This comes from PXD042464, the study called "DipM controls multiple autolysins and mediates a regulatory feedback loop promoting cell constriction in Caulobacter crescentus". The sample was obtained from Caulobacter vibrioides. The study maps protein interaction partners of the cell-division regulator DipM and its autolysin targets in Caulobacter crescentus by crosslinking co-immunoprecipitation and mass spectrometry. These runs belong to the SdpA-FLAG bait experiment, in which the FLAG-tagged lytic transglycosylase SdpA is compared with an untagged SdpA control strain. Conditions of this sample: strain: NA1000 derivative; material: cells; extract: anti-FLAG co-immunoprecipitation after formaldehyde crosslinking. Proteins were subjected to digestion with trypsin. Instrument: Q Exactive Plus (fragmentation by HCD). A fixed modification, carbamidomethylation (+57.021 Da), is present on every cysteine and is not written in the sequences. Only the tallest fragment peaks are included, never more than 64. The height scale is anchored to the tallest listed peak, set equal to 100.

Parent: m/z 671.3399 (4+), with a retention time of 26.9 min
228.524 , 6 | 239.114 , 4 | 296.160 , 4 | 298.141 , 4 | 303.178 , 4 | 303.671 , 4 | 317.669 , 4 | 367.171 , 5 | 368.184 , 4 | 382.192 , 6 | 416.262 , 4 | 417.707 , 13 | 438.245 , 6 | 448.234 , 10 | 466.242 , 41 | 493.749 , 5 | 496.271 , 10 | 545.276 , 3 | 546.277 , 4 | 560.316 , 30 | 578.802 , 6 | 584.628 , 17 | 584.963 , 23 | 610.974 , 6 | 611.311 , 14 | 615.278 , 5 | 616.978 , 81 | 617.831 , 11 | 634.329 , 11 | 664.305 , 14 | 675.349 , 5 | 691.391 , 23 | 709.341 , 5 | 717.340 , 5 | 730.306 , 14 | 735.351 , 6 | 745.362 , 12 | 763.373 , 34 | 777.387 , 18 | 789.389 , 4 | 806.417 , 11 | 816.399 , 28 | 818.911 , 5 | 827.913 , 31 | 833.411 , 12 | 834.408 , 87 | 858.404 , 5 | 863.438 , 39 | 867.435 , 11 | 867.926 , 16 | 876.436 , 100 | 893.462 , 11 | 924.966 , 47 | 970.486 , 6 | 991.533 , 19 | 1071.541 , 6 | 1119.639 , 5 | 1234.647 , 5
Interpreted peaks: 303.178 (y2 +QR), 416.262 (y3 +L), 691.391 (y5 +FQ), 806.417 (y6 +D), 863.438 (y7 +G), 991.533 (y8 +K), 496.271 (y8(2+)), 1119.639 (y9 +K), 560.316 (y9(2+)), 1234.647 (y10 +D), 617.831 (y10(2+)), 675.349 (y11(2+) +D), 777.387 (y13(2+) +GF), 827.913 (y14(2+) +T), 876.436 (y15(2+) +P), 584.628 (y15(3+)), 924.966 (y16(2+) +P), 616.978 (y16(3+)), 466.242 (b5), 634.329 (b7 +PA), 317.669 (b7(2+)), 763.373 (b8 +E), 382.192 (b8(2+)), 834.408 (b9 +A), 417.707 (b9(2+)), 789.389 (y6-NH3), 818.911 (y14-H2O(2+)), 867.435 (y15-H2O(2+)), 867.926 (y15-NH3(2+)), 448.234 (b5-H2O), 745.362 (b8-H2O), 816.399 (b9-H2O), 438.245 (a5), 239.114 (int. HT), 296.160 (int. PPT), 298.141 (int. PAE), 367.171 (int. GAHT), 615.278 (int. PPTGFD), 584.963 (y15(3+) M+1)
Assignment: VGAHTPAEAPPTGFDDKKGDFQLQR
Match probability: 99%
Modifications: none
Chemical formula: C118H180N34O38
Calculated monoisotopic mass: 2681.3198 Da
Share of listed intensity explained: 85%
Order not fixed by the main ion series: V1-T5, P6-A7, G13-F14, F21-Q22, Q24-R25